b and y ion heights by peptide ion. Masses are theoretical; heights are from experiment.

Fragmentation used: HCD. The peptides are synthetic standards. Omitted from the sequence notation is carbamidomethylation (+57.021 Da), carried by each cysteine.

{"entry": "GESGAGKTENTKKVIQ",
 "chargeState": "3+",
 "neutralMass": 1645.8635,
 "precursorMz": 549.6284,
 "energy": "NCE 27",
 "masses": [1060.600, 830.509, 817.369, 750.904, 730.907, 716.466, 694.362, 687.391, 658.880, 644.828, 623.362, 615.419, 594.851, 530.803, 487.324, 415.758, 402.162, 358.737, 331.125, 274.103, 260.160, 187.071, 147.076],
 "heights": [1, 1, 2, 19, 100, 1, 5, 32, 14, 2, 22, 2, 3, 3, 2, 6, 3, 2, 1, 8, 5, 44, 16],
 "ann": ["y9", "y7", "b9", "b15 2+", "y14 2+", "y6", "b14 2+", "y13 2+", "y12 2+", "b13 2+", "y11 2+", "y5", "y10 2+", "y9 2+", "y4", "y7 2+", "b5", "y6 2+", "b4", "b3", "y2", "b2", "y1"]}

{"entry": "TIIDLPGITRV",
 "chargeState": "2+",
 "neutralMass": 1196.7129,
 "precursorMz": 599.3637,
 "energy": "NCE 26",
 "masses": [983.588, 870.504, 755.477, 642.393, 556.334, 545.341, 492.298, 443.250, 378.242, 375.235, 328.223, 321.700, 215.139],
 "heights": [53, 32, 17, 100, 7, 5, 4, 27, 4, 3, 5, 6, 42],
 "ann": ["y9", "y8", "y7", "y6", "b5", "y5", "y9 2+", "b4", "y7 2+", "y3", "b3", "y6 2+", "b2"]}

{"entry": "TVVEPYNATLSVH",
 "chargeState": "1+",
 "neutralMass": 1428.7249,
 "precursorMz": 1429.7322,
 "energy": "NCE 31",
 "masses": [1001.505, 975.478, 874.430, 741.389, 627.346, 556.309, 455.261, 429.234, 342.177, 255.145, 201.123, 156.077],
 "heights": [100, 33, 51, 28, 39, 47, 20, 31, 45, 19, 25, 64],
 "ann": ["y9", "b9", "b8", "y7", "y6", "y5", "y4", "b4", "y3", "y2", "b2", "y1"]}

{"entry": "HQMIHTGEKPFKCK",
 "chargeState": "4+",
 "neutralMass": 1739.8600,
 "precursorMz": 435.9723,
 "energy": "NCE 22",
 "masses": [547.787, 510.249, 497.263, 436.217, 340.183, 324.158],
 "heights": [4, 1, 1, 100, 1, 2],
 "ann": ["y9 2+", "b4", "y8 2+", "b11 3+", "y5 2+", "b5 2+"]}

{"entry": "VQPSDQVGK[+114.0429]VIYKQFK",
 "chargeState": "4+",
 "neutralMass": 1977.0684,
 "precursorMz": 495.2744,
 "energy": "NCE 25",
 "masses": [925.551, 827.452, 826.482, 783.936, 726.422, 713.398, 662.393, 655.305, 612.859, 584.321, 550.335, 527.246, 441.931, 228.134],
 "heights": [2, 7, 3, 4, 1, 3, 10, 6, 30, 100, 1, 4, 1, 15],
 "ann": ["y7", "y13 2+", "y6", "y12 2+", "y11 2+", "y5", "y10 2+", "b6", "y9 2+", "y14 3+", "y4", "b5", "y10 3+", "b2"]}

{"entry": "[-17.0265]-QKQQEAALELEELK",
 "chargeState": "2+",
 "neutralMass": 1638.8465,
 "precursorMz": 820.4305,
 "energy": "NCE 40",
 "masses": [1272.668, 1251.622, 1144.610, 1122.579, 1015.567, 1009.495, 944.530, 880.452, 873.493, 767.368, 760.409, 696.331, 631.366, 625.294, 518.282, 505.251, 496.251, 389.239, 368.193, 260.197, 240.134, 147.113],
 "heights": [4, 2, 13, 4, 24, 12, 25, 10, 25, 17, 33, 11, 51, 23, 49, 4, 57, 36, 82, 93, 100, 85],
 "ann": ["y11", "b11", "y10", "b10", "y9", "b9", "y8", "b8", "y7", "b7", "y6", "b6", "y5", "b5", "y4", "b9 2+", "b4", "y3", "b3", "y2", "b2", "y1"]}

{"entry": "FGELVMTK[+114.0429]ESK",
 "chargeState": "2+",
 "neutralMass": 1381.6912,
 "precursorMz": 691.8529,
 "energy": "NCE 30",
 "masses": [1235.630, 1178.609, 1149.561, 1049.566, 936.482, 837.413, 706.373, 677.333, 618.319, 605.325, 589.808, 546.292, 525.287, 468.745, 447.224, 363.187, 334.140, 234.145, 205.097, 147.113],
 "heights": [8, 4, 1, 24, 68, 100, 36, 2, 4, 15, 2, 9, 3, 2, 28, 6, 65, 7, 29, 3],
 "ann": ["y10", "y9", "b9", "y8", "y7", "y6", "y5", "b6", "y10 2+", "y4", "y9 2+", "b5", "y8 2+", "y7 2+", "b4", "y3", "b3", "y2", "b2", "y1"]}

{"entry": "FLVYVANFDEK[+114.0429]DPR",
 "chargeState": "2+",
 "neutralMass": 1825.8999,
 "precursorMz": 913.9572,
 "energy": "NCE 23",
 "masses": [1566.755, 1555.743, 1467.686, 1440.716, 1304.623, 1205.555, 1198.578, 1134.517, 1069.535, 1020.474, 954.508, 873.406, 840.423, 807.440, 783.881, 758.379, 734.347, 693.397, 652.815, 629.337, 622.360, 523.292, 387.199, 360.228, 272.172, 261.160, 175.119],
 "heights": [2, 40, 15, 6, 23, 57, 3, 35, 3, 16, 6, 15, 4, 4, 16, 12, 25, 11, 2, 5, 19, 21, 8, 25, 100, 21, 1],
 "ann": ["y12", "b12", "y11", "b11", "y10", "y9", "b10", "y8", "b9", "y7", "b8", "y6", "y13 2+", "b7", "y12 2+", "y5", "y11 2+", "b6", "y10 2+", "y4", "b5", "b4", "y3", "b3", "y2", "b2", "y1"]}

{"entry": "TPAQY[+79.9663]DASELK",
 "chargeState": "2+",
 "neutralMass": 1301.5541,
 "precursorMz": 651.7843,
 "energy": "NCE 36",
 "masses": [1201.514, 1104.461, 1043.372, 1033.424, 914.329, 905.365, 827.297, 756.260, 662.336, 641.233, 601.260, 552.734, 547.309, 517.216, 476.271, 398.203, 389.239, 270.145, 260.197, 199.108, 147.113],
 "heights": [5, 83, 6, 20, 7, 67, 10, 19, 29, 9, 100, 12, 52, 10, 36, 15, 14, 29, 82, 57, 86],
 "ann": ["y10", "y9", "b9", "y8", "b8", "y7", "b7", "b6", "y6", "b5", "y10 2+", "y9 2+", "y5", "y8 2+", "y4", "b4", "y3", "b3", "y2", "b2", "y1"]}

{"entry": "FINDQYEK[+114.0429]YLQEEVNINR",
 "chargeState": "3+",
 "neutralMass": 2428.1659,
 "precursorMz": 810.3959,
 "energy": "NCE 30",
 "masses": [1648.829, 1519.786, 1428.679, 1315.595, 1277.648, 1152.532, 1141.556, 1114.585, 1085.014, 1027.993, 1001.501, 910.394, 906.450, 873.442, 824.918, 781.352, 778.873, 760.397, 744.400, 618.288, 615.357, 516.289, 501.254, 490.230, 402.246, 375.203, 289.162, 261.160, 175.119],
 "heights": [3, 5, 3, 4, 25, 6, 2, 41, 8, 7, 85, 8, 8, 100, 4, 9, 2, 8, 60, 11, 51, 57, 3, 11, 16, 13, 29, 35, 14],
 "ann": ["y12", "y11", "b10", "b9", "y10", "b8", "y17 2+", "y9", "y16 2+", "y15 2+", "y8", "b7", "y13 2+", "y7", "y12 2+", "b6", "b11 2+", "y11 2+", "y6", "b5", "y5", "y4", "y8 2+", "b4", "y3", "b3", "y2", "b2", "y1"]}

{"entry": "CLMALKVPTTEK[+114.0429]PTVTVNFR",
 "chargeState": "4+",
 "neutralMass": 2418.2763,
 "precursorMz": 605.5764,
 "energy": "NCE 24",
 "masses": [933.515, 892.476, 851.960, 816.447, 802.426, 753.899, 735.415, 717.379, 716.061, 703.375, 672.381, 636.346, 595.320, 589.284, 588.330, 568.309, 562.297, 535.299, 496.263, 476.200, 467.261, 436.230, 408.727, 405.162, 359.193, 318.677, 274.122],
 "heights": [68, 7, 14, 40, 100, 9, 37, 18, 86, 15, 29, 89, 10, 20, 21, 11, 12, 57, 13, 8, 36, 23, 11, 16, 6, 7, 57],
 "ann": ["y8", "b15 2+", "y14 2+", "b7", "y13 2+", "y12 2+", "y6", "b6", "y18 3+", "y11 2+", "y17 3+", "y5", "b15 3+", "b5", "y9 2+", "y14 3+", "b14 3+", "y4", "b12 3+", "b4", "y8 2+", "y3", "b7 2+", "b3", "b6 2+", "y5 2+", "b2"]}

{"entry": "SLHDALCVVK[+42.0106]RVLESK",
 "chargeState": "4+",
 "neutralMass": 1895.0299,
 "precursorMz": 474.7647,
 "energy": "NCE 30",
 "masses": [1000.615, 901.547, 896.429, 797.361, 731.441, 686.903, 637.330, 630.361, 565.979, 550.345, 524.246, 500.811, 476.271, 453.209, 451.277, 420.576, 399.184, 367.233, 366.224, 363.187, 338.182, 334.210, 319.169, 234.145, 227.108, 201.123, 147.113],
 "heights": [7, 8, 2, 15, 4, 2, 33, 76, 2, 93, 57, 100, 4, 16, 25, 10, 6, 1, 2, 6, 4, 4, 5, 42, 1, 1, 10],
 "ann": ["y8", "y7", "b8", "b7", "y6", "y11 2+", "b6", "y10 2+", "y14 3+", "y9 2+", "b5", "y8 2+", "y4", "b4", "y7 2+", "y10 3+", "b7 2+", "y9 3+", "y6 2+", "y3", "b3", "y8 3+", "b6 2+", "y2", "b4 2+", "b2", "y1"]}

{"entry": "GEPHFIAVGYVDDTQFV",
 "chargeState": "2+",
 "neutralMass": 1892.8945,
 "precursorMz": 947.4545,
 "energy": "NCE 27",
 "masses": [1629.754, 1501.696, 1400.648, 1285.621, 1213.573, 1170.594, 1142.536, 1071.526, 908.462, 888.915, 851.441, 815.381, 752.373, 751.352, 700.828, 681.336, 643.314, 585.801, 568.251, 536.267, 494.261, 421.183, 393.213, 265.155, 187.071, 118.086],
 "heights": [23, 22, 21, 15, 5, 56, 7, 60, 32, 37, 100, 35, 48, 49, 14, 49, 4, 11, 28, 16, 8, 12, 16, 77, 4, 10],
 "ann": ["b15", "b14", "b13", "b12", "y11", "b11", "y10", "b10", "b9", "b16 2+", "b8", "b15 2+", "b7", "b14 2+", "b13 2+", "b6", "b12 2+", "b11 2+", "b5", "b10 2+", "y4", "b4", "y3", "y2", "b2", "y1"]}